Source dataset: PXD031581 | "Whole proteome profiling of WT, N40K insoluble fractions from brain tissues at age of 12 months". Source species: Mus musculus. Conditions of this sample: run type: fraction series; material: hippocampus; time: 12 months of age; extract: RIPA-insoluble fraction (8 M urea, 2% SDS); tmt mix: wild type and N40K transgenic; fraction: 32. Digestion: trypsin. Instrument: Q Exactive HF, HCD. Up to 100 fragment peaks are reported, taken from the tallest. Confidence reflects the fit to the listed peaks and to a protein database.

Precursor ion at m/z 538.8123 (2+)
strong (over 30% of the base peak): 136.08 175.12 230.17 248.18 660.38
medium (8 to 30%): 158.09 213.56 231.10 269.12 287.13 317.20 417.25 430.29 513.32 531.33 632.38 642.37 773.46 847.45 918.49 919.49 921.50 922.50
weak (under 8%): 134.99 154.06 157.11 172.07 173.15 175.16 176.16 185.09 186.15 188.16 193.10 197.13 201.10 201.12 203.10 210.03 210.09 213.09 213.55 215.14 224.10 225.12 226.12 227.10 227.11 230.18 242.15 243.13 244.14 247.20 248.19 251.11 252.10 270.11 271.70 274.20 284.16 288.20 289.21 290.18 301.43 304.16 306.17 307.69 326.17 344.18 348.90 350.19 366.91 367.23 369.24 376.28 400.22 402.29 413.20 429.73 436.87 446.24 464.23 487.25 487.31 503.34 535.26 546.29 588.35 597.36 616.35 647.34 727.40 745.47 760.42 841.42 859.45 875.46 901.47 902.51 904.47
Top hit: (tmt)-SLTEIER (99%)
Modifications: a TMT 6/10/11-plex tag on the N-terminus
Precursor error: +2.2 ppm
Intensity explained: 57%
Neutral mass: 1075.610 Da
Identified fragments:
175.12,y1
660.38,b4
230.17,cleaved tag
531.33,b3
158.09,y1-NH3
417.25,y3
317.20,b1
632.38,a4
430.29,b2
773.46,b5
231.10,int TE
287.13,y2-NH3
642.37,b4-H2O
513.32,b3-H2O
289.21,a1
243.13,int EI
215.14,int LT
197.13,int LT-H2O
344.18,int LTE
760.42,y6
647.34,y5
304.16,y2
326.17,int LTE-H2O
402.29,a2
745.47,a5
157.11,y1-H2O
546.29,y4
400.22,y3-NH3
503.34,a3
213.09,int TE-H2O
902.51,b6
203.10,int TE-CO
225.12,int EI-H2O